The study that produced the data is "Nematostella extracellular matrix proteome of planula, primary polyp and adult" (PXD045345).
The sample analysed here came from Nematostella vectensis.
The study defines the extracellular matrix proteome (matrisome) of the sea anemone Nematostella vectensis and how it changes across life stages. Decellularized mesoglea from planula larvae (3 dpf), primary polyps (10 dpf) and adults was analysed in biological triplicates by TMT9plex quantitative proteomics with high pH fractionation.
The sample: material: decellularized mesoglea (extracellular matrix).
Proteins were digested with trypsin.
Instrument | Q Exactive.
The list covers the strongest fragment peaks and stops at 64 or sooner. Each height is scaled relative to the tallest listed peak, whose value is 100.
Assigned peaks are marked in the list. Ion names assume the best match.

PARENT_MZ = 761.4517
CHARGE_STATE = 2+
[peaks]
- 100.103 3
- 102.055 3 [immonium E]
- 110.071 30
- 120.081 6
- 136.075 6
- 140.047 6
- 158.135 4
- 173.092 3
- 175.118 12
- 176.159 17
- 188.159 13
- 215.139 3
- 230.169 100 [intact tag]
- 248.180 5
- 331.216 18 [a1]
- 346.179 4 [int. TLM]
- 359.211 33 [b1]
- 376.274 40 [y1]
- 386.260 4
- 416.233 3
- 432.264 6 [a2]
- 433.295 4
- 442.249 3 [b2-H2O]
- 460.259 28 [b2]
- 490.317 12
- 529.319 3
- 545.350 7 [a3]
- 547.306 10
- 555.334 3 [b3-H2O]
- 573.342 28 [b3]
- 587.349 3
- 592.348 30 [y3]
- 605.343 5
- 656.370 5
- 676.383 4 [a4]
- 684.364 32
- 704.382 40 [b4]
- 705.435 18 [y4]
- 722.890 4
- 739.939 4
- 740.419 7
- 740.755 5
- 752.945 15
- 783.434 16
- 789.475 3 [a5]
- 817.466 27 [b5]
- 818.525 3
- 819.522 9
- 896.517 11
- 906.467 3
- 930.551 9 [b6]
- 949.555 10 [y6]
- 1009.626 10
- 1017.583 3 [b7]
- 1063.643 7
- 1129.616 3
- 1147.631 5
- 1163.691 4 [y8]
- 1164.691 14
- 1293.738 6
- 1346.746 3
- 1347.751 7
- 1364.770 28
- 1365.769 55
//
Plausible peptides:
1) (tmt)-ETLMIISEK(tmt), 0.99
Modifications: a TMT 6/10/11-plex tag on the N-terminus and a TMT 6/10/11-plex tag on K9; Molecular formula: C62[13C]8H122N12[15N]2O20S; Theoretical neutral mass: 1520.8890 Da; Error: -0.1 ppm; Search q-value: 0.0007; From protein: TOG domain-containing protein (NEMVEDRAFT_v1g183698, A7RZB8); Residues: 679-687; Taxon: Nematostella vectensis; Neutral mass: 1520.889 Da; Residues the ladder does not order: none